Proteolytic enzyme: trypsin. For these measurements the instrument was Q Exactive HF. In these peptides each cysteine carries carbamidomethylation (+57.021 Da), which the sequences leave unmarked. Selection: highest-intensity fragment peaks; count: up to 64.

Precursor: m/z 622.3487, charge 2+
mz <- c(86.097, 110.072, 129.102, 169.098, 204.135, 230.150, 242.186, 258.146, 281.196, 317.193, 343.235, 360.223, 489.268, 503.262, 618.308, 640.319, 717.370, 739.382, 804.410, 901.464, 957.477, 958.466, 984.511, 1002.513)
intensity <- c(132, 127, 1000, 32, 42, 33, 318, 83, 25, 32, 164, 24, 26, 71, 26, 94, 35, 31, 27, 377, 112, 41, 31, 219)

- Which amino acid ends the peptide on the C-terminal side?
  Lysine, written K.

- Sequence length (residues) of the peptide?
  12 residues in total.

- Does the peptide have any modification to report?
  No reportable modification.

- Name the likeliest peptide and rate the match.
  IKTPSVEEGVGK
Confidence: 99%

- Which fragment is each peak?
  * 86.097 = Imm-L/I
* 129.102 = y1-H2O
* 204.135 = y2
* 230.150 = internal KT
* 242.186 = b2
* 343.235 = b3
* 360.223 = y4
* 489.268 = y5
* 618.308 = y6
* 804.410 = y8
* 901.464 = y9
* 1002.513 = y10
Likely co-fragmented peptide: RVQEELSDPAVHADAAR (3+), giving y3 317.193, y5 503.262, y6 640.319, y7 739.382